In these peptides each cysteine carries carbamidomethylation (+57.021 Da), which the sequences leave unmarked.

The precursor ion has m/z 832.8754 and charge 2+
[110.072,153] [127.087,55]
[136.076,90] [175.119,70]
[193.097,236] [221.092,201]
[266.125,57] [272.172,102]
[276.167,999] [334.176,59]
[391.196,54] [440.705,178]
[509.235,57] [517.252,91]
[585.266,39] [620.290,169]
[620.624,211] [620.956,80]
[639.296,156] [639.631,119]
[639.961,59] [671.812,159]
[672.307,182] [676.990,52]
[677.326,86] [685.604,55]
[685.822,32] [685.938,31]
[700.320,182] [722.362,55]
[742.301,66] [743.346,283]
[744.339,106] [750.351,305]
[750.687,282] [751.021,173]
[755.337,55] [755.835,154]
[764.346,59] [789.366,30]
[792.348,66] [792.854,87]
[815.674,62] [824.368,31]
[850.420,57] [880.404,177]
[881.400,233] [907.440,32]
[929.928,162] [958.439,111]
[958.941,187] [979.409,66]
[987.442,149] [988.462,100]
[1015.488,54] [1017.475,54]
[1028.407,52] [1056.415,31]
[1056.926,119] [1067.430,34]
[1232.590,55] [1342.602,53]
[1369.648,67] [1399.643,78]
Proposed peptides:
  HQGPPMHHASGHDTR, 0.99
Modifications: none | Calculated mass: 1663.7386 Da | Mass error: -1.4 ppm | Share of listed intensity explained: 41% | Protein: Cleavage stimulation factor subunit 2 tau variant (CSTF2T, Q9H0L4) | Organism: Homo sapiens | Order not shown by the fragments: G11-H12
Peak assignments: y2 (276.17), y7 (743.35), y13(2+) (700.32), y6 (672.31), y8(2+) (440.71), y8 (880.40), y12(2+) (671.81), y14-NH3(2+) (755.84), imm(H) (110.07), b5 (517.25), y13 (1399.64), y1 (175.12), y14(2+) (764.35), b2 (266.13), y9(2+) (509.24), y14-H2O(2+) (755.34), y3 (391.20), y9 (1017.48), y12 (1342.60), y5 (585.27), p-NH3(2+) (824.37)

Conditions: Sampled organism(s): Homo sapiens. Fragmentation type: HCD.